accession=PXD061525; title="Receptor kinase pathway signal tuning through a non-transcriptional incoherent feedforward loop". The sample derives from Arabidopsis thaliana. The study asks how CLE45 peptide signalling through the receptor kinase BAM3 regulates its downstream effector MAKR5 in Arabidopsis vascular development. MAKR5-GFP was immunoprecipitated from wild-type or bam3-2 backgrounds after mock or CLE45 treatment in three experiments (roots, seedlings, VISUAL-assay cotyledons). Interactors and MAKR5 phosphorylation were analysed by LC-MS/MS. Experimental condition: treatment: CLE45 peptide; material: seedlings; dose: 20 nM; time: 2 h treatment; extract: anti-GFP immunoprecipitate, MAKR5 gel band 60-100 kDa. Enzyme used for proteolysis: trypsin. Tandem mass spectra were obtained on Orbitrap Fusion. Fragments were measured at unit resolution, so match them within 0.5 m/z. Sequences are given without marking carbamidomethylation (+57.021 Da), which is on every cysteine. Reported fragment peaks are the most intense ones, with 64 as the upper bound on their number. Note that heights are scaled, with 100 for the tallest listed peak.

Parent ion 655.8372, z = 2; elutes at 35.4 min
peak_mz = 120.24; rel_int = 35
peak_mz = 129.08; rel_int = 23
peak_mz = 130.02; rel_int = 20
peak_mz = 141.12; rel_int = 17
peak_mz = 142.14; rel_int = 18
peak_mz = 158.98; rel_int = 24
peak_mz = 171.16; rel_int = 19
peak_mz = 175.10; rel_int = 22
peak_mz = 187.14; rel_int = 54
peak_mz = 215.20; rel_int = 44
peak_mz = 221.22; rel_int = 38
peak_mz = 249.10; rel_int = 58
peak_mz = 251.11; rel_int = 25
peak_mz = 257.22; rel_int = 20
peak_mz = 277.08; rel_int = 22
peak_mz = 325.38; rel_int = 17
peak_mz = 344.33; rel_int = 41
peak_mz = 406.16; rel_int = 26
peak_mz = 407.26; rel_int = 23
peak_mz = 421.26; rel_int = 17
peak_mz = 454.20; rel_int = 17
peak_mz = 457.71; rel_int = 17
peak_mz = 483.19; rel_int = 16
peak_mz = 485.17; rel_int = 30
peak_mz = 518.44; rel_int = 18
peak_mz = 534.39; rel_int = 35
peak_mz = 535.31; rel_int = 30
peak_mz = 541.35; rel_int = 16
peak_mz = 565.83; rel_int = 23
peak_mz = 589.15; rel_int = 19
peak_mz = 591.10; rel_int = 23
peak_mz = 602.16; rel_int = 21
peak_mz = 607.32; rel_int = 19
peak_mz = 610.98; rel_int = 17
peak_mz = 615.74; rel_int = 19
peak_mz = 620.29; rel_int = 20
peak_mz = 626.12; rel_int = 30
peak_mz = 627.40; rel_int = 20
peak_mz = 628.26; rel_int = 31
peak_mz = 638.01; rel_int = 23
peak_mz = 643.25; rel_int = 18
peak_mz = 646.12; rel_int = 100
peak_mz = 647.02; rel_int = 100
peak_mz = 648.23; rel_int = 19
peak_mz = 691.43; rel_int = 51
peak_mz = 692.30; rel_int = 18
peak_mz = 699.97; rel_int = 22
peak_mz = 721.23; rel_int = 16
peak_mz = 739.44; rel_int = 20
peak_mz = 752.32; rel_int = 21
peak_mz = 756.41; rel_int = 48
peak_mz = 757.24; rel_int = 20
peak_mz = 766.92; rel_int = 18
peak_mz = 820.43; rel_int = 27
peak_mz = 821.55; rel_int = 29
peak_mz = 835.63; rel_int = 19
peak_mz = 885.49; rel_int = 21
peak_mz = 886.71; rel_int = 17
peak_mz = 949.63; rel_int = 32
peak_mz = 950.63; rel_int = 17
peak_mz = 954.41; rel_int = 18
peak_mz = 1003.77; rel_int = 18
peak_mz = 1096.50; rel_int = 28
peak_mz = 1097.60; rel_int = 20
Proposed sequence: LTFEEGVQM[Oxidation]LK (99%)
Modifications: oxidation on M9 | Elemental formula: C58H95N13O19S | Theoretical neutral mass: 1309.6588 Da | Share of listed intensity explained: 30% | Cleavages seen: 6 of 10 | Observed mass: 1309.660 Da | Order taken from the database: L1-T2, G6-V7, M9-K11
Annotation:
120.24 immonium F
129.08 y1-H2O
187.14 a2
215.20 b2
407.26 y3
535.31 y4
620.29 b5
647.02 parent-H2O^2
691.43 y6
692.30 y6+i
820.43 y7
949.63 y8
950.63 y8+i
1096.50 y9
1097.60 y9+i